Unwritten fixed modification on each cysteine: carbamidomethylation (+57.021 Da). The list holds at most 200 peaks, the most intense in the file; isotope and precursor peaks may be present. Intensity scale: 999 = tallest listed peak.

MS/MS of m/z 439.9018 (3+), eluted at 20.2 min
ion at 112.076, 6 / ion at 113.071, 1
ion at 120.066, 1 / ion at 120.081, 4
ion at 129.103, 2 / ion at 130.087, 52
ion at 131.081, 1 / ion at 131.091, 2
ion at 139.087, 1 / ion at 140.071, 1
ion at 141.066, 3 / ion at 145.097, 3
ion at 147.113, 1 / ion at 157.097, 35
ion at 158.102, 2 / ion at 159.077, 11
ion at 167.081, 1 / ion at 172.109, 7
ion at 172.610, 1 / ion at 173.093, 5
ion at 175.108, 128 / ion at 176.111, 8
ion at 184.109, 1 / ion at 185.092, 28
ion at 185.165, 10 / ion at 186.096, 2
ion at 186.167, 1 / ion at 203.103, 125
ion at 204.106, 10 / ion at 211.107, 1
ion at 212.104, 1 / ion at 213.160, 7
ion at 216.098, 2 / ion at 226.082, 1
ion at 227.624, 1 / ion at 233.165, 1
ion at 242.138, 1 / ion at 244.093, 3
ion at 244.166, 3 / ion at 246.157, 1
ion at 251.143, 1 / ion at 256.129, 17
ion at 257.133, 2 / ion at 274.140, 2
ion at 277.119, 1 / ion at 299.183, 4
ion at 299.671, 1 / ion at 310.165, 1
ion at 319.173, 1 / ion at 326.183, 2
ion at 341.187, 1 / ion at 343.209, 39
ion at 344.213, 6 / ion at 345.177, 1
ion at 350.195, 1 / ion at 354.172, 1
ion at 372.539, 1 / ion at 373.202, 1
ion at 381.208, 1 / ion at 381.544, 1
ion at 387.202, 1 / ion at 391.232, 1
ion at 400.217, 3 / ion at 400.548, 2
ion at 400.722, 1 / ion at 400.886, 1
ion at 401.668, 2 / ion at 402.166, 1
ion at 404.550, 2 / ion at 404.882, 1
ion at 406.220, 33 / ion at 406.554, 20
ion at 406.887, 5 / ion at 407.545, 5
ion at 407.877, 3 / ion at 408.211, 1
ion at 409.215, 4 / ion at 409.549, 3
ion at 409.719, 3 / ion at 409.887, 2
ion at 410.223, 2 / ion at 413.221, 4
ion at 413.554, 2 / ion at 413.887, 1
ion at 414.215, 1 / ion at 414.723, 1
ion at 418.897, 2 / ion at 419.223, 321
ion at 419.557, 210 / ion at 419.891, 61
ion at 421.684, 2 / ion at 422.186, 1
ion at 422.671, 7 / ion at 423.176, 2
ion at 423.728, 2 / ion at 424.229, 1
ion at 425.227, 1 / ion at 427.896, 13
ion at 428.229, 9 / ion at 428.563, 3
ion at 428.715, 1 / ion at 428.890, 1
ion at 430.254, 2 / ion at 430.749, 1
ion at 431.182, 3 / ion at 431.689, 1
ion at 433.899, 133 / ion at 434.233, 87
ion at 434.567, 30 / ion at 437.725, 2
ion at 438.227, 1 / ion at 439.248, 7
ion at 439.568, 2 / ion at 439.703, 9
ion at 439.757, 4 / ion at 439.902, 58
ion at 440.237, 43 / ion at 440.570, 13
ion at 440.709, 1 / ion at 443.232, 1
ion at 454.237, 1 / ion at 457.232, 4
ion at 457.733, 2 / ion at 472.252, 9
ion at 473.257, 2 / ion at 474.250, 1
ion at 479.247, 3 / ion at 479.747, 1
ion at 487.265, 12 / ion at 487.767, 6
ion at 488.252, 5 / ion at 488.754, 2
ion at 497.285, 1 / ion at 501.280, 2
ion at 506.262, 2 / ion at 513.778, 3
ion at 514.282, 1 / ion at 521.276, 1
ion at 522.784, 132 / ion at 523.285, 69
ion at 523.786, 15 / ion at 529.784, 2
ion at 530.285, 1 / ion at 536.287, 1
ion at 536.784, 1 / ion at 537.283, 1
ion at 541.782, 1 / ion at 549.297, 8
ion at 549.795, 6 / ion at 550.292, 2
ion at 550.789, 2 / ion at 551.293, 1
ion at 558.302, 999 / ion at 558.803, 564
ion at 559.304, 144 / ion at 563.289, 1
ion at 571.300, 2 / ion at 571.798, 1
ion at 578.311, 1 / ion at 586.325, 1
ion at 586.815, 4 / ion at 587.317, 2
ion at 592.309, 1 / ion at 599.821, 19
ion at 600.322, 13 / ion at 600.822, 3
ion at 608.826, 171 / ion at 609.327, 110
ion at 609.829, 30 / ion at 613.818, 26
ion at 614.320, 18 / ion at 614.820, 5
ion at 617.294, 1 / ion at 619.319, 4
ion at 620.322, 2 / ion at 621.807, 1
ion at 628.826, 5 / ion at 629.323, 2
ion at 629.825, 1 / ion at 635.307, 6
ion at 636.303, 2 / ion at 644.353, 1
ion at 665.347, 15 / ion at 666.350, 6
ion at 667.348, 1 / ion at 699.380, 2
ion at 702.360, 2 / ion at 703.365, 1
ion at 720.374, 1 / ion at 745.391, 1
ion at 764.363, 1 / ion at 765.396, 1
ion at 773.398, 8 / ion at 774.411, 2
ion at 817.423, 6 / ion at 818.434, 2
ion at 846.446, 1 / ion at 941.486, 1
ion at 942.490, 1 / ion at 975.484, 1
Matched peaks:
120.08,imm. F
145.10,internal TA-CO
172.11,y3++
172.61,y3++ iso1
173.09,internal TA
175.11,a2
176.11,a2 iso1
185.09,b2-H2O
186.10,b2-H2O iso1
203.10,b2
204.11,b2 iso1
227.62,y4-H2O++
242.14,b5-H2O++
246.16,y2
251.14,b5++
256.13,b3-H2O
257.13,b3-H2O iso1
274.14,b3
277.12,internal FE
299.18,internal AAR
299.67,b6++
310.17,y5++
326.18,y3-NH3
341.19,b7-H2O++
343.21,y3
344.21,y3 iso1
345.18,b4
350.20,b7++
372.54,y10+++
406.22,y11+++
406.55,y11+++ iso1
406.89,y11+++ iso2
409.22,y7++
409.72,y7++ iso1
410.22,y7++ iso2
414.72,b8-H2O++
423.73,b8++
424.23,b8++ iso1
433.90,parent-H2O+++
434.23,parent-H2O+++ iso1
434.57,parent-H2O+++ iso2
439.90,parent+++
440.24,parent+++ iso1
440.57,parent+++ iso2
454.24,y4-H2O
472.25,y4
473.26,y4 iso1
479.25,b9-H2O++
479.75,b9-H2O++ iso1
487.27,y8++
487.77,y8++ iso1
488.25,b9++
488.75,b9++ iso1
501.28,b5
513.78,y9-H2O++
514.28,y9-H2O++ iso1
522.78,y9++
523.29,y9++ iso1
523.79,y9++ iso2
549.30,y10-H2O++
549.80,y10-H2O++ iso1
550.29,y10-H2O++ iso2
550.79,y10-H2O++ iso3
558.30,y10++
558.80,y10++ iso1
559.30,y10++ iso2
563.29,b11-H2O++
599.82,y11-H2O++
600.32,y11-H2O++ iso1
600.82,y11-H2O++ iso2
608.83,y11++
609.33,y11++ iso1
609.83,y11++ iso2
619.32,y5
620.32,y5 iso1
699.38,b7
702.36,y6-H2O
703.37,y6-H2O iso1
720.37,y6
817.42,y7
846.45,b8
975.48,b9
Top candidate: TTAARPTFEPAR (prob. 90%)
Modifications: none | Chemical formula: C57H92N18O18 | Theoretical neutral mass: 1316.6837 Da | Mass error: -0.1 ppm | Share of listed intensity explained: 76% | Bond coverage: 10 of 11

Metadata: The sample: run type: standard. Fragmentation used: HCD. No biological sample was used; the peptides were synthesised.